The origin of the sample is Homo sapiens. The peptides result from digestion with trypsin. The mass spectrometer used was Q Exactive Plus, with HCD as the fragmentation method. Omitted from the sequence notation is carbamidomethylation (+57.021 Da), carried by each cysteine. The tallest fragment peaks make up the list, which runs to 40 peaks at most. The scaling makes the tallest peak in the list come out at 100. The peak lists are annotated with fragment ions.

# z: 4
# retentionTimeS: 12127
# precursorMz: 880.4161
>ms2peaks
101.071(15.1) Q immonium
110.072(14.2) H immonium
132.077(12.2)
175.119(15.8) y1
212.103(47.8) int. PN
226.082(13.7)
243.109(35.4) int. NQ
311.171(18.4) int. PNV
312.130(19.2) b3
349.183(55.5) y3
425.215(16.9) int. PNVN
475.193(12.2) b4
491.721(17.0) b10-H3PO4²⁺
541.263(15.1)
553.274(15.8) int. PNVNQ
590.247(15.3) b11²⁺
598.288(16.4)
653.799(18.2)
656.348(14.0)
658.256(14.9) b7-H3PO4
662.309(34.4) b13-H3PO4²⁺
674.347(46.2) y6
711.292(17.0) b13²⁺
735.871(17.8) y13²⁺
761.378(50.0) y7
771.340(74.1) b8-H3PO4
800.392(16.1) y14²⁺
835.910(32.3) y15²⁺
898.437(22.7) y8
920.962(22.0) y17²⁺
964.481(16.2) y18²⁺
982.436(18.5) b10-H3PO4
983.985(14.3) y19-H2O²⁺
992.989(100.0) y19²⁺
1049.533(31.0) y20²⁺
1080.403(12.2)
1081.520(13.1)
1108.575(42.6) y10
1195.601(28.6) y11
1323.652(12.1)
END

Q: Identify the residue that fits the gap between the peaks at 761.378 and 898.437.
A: Between the peaks lies a gap of 137.059, matching histidine (H), for which the residue mass is 137.059.

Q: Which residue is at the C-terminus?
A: That is arginine (R).

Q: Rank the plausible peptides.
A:
* SSHYGGS[+79.9663]LPNVNQIGSGLAEFQSPLHSPLDSSR [near certain]

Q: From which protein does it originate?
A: CREB-regulated transcription coactivator 2 (CRTC2, Q53ET0), residues 64 to 96.

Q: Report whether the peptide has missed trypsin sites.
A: Zero.